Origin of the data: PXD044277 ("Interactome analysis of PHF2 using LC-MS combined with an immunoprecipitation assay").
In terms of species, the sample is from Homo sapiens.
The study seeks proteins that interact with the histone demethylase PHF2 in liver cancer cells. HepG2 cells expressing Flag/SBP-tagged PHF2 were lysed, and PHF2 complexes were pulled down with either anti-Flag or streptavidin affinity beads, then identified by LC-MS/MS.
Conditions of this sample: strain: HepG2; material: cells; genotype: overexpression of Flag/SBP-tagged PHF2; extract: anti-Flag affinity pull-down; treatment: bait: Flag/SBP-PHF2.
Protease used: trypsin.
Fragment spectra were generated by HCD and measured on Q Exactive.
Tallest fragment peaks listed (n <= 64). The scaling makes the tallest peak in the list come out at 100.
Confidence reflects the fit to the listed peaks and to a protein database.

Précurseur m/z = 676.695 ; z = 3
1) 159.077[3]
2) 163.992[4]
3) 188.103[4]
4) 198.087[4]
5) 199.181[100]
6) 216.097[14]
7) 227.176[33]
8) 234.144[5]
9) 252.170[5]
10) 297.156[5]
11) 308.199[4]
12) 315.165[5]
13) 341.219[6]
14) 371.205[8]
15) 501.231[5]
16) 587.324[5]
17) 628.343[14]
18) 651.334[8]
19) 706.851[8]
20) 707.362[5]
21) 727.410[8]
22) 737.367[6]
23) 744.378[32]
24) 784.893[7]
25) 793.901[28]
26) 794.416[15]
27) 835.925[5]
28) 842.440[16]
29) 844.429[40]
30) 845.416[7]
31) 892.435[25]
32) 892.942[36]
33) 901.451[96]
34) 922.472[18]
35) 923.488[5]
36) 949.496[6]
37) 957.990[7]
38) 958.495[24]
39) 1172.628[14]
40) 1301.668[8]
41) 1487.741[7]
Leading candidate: LLNTVE(cam)ETTKDVSGLHSK (prob. 65%); or LLNTVEE(cam)TTKDVSGLHSK (prob. 5%); or other (prob. 30%)
The peaks do not settle the modification site.
Ion assignments, assuming the first:
1) 159.077[3] (?)
2) 163.992[4] (?)
3) 188.103[4] (NT-CO internal)
4) 198.087[4] (NT-H2O internal)
5) 199.181[100] (a2)
6) 216.097[14] (NT internal)
7) 227.176[33] (b2)
8) 234.144[5] (y2)
9) 252.170[5] (?)
10) 297.156[5] (NTV-H2O internal)
11) 308.199[4] (?)
12) 315.165[5] (NTV internal)
13) 341.219[6] (b3)
14) 371.205[8] (y3)
15) 501.231[5] (NTVE(cam) internal)
16) 587.324[5] (?)
17) 628.343[14] (y6)
18) 651.334[8] (b11++)
19) 706.851[8] (?)
20) 707.362[5] (?)
21) 727.410[8] (b6)
22) 737.367[6] (?)
23) 744.378[32] (b13++)
24) 784.893[7] (y14-H2O++)
25) 793.901[28] (y14++)
26) 794.416[15] (?)
27) 835.925[5] (y15-NH3++)
28) 842.440[16] (y8)
29) 844.429[40] (y15++)
30) 845.416[7] (?)
31) 892.435[25] (y16-H2O++)
32) 892.942[36] (y16-NH3++)
33) 901.451[96] (y16++)
34) 922.472[18] (?)
35) 923.488[5] (?)
36) 949.496[6] (y17-NH3++)
37) 957.990[7] (y17++)
38) 958.495[24] (?)
39) 1172.628[14] (y11)
40) 1301.668[8] (b11)
41) 1487.741[7] (b13)